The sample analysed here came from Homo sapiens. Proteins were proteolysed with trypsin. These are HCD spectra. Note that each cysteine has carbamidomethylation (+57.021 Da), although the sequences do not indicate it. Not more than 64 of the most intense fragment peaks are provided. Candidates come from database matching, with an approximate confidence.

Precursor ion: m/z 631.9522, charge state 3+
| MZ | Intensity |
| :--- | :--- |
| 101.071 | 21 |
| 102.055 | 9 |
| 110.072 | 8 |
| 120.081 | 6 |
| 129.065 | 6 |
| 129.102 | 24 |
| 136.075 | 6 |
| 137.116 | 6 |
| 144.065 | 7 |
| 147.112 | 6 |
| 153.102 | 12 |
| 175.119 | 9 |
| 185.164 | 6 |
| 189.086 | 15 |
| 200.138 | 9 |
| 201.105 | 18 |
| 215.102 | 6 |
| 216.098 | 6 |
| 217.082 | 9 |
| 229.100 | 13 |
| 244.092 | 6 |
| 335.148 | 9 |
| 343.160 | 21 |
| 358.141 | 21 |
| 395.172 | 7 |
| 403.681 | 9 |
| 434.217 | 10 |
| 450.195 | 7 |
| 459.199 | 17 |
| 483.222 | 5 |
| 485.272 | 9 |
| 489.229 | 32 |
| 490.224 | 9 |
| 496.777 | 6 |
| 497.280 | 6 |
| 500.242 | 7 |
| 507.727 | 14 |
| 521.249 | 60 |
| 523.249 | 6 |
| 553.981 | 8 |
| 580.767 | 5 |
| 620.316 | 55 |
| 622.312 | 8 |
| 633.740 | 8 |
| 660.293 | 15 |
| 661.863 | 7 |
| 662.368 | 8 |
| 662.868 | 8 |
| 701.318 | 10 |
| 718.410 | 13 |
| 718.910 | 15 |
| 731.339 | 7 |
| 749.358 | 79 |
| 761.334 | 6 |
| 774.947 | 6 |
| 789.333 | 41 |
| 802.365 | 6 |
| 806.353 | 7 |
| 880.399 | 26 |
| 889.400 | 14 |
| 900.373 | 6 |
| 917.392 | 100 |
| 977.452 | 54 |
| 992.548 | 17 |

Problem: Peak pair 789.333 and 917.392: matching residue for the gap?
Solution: Gap 128.059: glutamine (Q), residue mass 128.059.

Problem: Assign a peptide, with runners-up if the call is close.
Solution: DTGRTEEQPMEVSVCR 99%

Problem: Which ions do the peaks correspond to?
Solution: 101.071 is imm. Q; 102.055 is imm. E; 175.119 is y1; 189.086 is a2; 201.105 is int(PM-CO); 217.082 is b2; 229.100 is int(PM); 335.148 is y2; 358.141 is int(PME); 395.172 is b7^2; 434.217 is y3; 450.195 is b8-H2O^2; 459.199 is b8^2; 489.229 is y8^2; 507.727 is b9^2; 521.249 is y4; 620.316 is y5; 660.293 is b6; 749.358 is y6; 789.333 is b7; 802.365 is y13-NH3^2; 880.399 is y7; 889.400 is a8; 900.373 is b8-NH3; 917.392 is b8; 977.452 is y8

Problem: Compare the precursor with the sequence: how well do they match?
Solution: m/z calculated: 631.9525. Resulting error: -0.5 ppm.